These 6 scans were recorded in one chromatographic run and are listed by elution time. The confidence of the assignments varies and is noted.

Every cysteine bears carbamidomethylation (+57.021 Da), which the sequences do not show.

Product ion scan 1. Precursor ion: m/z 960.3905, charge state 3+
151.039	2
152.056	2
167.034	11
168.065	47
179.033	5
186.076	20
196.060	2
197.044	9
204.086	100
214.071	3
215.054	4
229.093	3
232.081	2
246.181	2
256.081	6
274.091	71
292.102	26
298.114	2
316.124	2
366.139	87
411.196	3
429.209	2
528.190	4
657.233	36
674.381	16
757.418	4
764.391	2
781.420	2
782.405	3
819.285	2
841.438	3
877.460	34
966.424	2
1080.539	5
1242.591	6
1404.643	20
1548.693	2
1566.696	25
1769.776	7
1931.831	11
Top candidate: GGN[+2204.7724]LSVK
How sure: very likely
Modified residues: an N-glycan of composition HexNAc4Hex5NeuAc2 on N3
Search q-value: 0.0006
Interpreted peaks:
  246.18 y2 +VK
  229.09 b3 +GGN
  429.21 b5 +LS
  411.20 b5-H2O
  168.07 oxonium HexNAc-2H2O
  186.08 oxonium HexNAc-H2O
  204.09 oxonium HexNAc
  274.09 oxonium NeuAc-H2O
  292.10 oxonium NeuAc
  366.14 oxonium HexHexNAc
  528.19 oxonium Hex2HexNAc
  657.23 oxonium HexHexNAcNeuAc
  674.38 Y0
  877.46 Y1
  1080.54 Y2
  1242.59 Y3
  1404.64 Y4
  1566.70 Y5

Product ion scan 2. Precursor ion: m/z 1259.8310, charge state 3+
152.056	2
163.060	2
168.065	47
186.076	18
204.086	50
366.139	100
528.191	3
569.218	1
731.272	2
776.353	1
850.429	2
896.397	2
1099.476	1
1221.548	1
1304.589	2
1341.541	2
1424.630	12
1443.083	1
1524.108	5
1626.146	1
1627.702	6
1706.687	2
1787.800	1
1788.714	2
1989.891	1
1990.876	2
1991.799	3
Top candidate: unassigned

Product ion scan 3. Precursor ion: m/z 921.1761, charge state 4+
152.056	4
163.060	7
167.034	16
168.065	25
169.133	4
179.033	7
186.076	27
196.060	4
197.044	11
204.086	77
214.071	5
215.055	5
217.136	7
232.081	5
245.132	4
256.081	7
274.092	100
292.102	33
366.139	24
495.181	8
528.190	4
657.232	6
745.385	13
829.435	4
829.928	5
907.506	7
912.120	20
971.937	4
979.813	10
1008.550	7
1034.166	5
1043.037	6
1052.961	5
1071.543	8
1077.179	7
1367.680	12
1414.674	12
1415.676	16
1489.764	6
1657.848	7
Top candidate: no reliable match

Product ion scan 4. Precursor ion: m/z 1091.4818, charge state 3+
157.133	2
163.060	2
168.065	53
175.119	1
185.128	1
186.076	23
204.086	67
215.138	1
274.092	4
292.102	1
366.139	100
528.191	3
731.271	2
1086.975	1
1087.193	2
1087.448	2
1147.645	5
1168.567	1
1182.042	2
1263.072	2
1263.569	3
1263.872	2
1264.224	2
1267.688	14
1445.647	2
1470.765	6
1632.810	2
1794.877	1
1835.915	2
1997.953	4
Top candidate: no peptide assigned

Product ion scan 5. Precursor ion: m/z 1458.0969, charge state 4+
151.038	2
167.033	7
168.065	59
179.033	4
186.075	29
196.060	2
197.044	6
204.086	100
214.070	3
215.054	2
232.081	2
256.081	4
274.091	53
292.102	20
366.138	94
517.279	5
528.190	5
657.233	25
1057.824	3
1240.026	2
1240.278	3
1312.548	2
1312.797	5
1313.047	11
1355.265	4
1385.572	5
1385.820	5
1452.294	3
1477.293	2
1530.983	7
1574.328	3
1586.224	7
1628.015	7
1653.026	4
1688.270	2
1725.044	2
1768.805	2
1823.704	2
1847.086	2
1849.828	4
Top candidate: no peptide assigned

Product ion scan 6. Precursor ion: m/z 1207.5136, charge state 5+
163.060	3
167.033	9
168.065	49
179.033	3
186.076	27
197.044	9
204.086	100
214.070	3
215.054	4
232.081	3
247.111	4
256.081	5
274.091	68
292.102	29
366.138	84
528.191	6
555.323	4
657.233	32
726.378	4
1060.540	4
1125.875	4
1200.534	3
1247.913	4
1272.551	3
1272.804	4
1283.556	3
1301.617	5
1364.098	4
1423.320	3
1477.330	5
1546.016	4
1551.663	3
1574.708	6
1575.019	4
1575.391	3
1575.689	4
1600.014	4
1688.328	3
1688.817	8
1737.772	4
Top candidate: unknown

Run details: The digestion used trypsin. Fragmentation by HCD.